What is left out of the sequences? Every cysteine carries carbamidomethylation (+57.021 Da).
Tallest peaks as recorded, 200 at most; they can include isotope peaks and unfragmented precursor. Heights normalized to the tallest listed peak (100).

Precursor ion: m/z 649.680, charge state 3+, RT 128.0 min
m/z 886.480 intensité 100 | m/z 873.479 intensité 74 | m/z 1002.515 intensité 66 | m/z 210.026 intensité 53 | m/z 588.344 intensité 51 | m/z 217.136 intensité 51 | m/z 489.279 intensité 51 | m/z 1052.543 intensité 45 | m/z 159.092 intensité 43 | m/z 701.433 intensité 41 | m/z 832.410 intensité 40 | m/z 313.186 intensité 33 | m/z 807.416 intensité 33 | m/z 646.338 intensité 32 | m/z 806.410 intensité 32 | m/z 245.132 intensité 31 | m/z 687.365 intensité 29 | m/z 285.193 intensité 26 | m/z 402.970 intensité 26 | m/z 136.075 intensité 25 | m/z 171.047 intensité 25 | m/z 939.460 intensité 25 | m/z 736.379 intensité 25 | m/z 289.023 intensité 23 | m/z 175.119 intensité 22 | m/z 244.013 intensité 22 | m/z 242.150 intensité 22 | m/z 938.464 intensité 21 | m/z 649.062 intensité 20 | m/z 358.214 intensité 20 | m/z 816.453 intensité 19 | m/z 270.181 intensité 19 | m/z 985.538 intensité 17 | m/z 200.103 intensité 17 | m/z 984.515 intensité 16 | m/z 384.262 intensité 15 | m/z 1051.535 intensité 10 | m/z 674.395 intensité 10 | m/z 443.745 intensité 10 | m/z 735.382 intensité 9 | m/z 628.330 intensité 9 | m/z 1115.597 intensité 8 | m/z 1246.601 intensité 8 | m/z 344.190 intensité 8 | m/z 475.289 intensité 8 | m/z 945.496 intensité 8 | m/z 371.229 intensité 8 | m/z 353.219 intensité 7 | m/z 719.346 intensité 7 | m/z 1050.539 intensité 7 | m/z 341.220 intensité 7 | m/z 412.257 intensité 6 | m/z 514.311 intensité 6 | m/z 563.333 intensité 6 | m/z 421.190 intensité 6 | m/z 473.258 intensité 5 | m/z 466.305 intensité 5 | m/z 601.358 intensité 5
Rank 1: STKDTIWLEGDLVNSLR (firm)
Share of listed intensity explained: 40%; Bond coverage: 10 of 16; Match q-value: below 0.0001; Protein: WD_REPEATS_REGION domain-containing protein (npp-23, Q17872); Residues: 307-323; Protein's organism: Caenorhabditis elegans; Stretches of unproven order: S1-K3, D4-I6, N14-L16
Peaks accounted for: 873.479 -> y_8, 1002.515 -> y_9, 588.344 -> y_5, 489.279 -> y_4, 159.092 -> b_3²⁺, 701.433 -> y_6, 832.410 -> b_7, 807.416 -> y_14-NH3²⁺, 646.338 -> b_6, 175.119 -> y_1, 358.214 -> y_3-NH3, 816.453 -> y_7, 984.515 -> y_9-H2O, 628.330 -> b_6-H2O, 1115.597 -> y_10, 1246.601 -> b_11, 945.496 -> b_8, 473.258 -> b_8²⁺
Probably co-isolated: AAGLVPDLLICR [z=2] - 200.103 -> b_3, 313.186 -> b_4, 674.395 -> y_5, 886.480 -> y_7

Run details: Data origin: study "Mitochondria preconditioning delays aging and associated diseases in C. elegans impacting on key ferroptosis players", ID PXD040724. The specimen is from Caenorhabditis elegans. Experimental condition: material: whole worms; extract: tryptic digest of worm lysate. Digestion protease: trypsin. Instrument used: Q Exactive.